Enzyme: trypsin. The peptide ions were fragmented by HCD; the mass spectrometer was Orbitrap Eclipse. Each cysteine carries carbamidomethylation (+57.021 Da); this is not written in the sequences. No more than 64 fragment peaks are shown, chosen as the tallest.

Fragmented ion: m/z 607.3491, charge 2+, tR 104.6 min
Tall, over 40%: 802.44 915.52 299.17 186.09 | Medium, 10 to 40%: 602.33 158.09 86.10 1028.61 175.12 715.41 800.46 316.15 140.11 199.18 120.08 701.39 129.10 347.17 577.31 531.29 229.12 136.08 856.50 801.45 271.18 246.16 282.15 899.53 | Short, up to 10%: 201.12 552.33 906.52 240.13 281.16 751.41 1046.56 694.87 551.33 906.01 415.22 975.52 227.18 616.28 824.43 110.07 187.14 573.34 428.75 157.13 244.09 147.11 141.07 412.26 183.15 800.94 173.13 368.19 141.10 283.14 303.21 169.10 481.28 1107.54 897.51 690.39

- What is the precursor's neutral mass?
  It comes to 1212.684 Da, via (m/z − 1.00728) × 2.

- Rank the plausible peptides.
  {"NALLSLAK[+56.0262]GDR": "fairly confident"}

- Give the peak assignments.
  802.44 → y7
915.52 → y8
299.17 → b3
186.09 → b2
602.33 → y5
158.09 → a2
86.10 → imm. L/I
1028.61 → y9
175.12 → y1
715.41 → y6
199.18 → int(LL-CO)
347.17 → y3
531.29 → y4
271.18 → a3
282.15 → b3-NH3
201.12 → int(LS)
281.16 → b3-H2O
227.18 → int(LL)
412.26 → b4
173.13 → int(LS-CO)
481.28 → b5-H2O
897.51 → y8-H2O